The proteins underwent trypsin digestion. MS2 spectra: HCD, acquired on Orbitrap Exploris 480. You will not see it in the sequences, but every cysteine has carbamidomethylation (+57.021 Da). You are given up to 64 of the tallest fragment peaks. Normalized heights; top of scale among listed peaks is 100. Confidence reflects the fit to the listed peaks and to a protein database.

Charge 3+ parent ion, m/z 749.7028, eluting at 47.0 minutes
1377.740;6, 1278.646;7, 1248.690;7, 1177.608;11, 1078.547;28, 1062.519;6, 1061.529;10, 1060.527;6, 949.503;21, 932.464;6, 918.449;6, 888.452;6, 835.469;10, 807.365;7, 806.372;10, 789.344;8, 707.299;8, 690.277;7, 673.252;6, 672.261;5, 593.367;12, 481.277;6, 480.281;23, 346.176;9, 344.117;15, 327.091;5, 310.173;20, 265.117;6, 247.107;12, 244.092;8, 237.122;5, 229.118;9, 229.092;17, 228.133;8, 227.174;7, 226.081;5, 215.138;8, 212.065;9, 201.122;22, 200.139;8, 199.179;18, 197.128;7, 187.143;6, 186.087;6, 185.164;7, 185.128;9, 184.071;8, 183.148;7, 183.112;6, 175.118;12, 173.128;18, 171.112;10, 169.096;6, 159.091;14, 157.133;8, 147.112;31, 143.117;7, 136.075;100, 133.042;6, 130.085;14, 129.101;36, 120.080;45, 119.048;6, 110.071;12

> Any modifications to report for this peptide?
No, there is none to report.

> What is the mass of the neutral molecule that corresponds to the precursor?
Taking the proton mass 1.00728 off the m/z and then multiplying by 3 gives 2246.087 Da.

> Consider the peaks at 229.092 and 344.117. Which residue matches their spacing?
For a gap of 115.025, the match is aspartate (D), with residue mass 115.027.

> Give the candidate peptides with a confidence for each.
NNDYSLVYTVENNQLGLYK - 0.99

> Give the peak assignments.
136.075 (imm(Y)), 129.101 (y1-H2O), 147.112 (y1), 1078.547 (y9), 480.281 (y4), 201.122 (int SL), 949.503 (y8), 310.173 (y2), 173.128 (int SL-CO), 229.092 (b2), 344.117 (b3), 130.085 (y1-NH3), 593.367 (y5), 247.107 (int YT-H2O), 1177.608 (y10), 1061.529 (y9-NH3), 835.469 (y7), 171.112 (int LG), 806.372 (b7), 212.065 (b2-NH3), 229.118 (int VE), 789.344 (b7-NH3), 244.092 (int EN), 707.299 (b6), 690.277 (b6-NH3), 1278.646 (y11), 143.117 (int LG-CO), 932.464 (y8-NH3), 1060.527 (y9-H2O), 183.112 (int SL-H2O), 265.117 (int YT), 327.091 (b3-NH3), 237.122 (int YT-CO), 226.081 (int EN-H2O)

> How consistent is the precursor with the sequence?
m/z calculated: 749.7025. Resulting error: +0.5 ppm.

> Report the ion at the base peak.
The ion imm(Y) gives the peak at m/z 136.075; it corresponds to the immonium ion of tyrosine.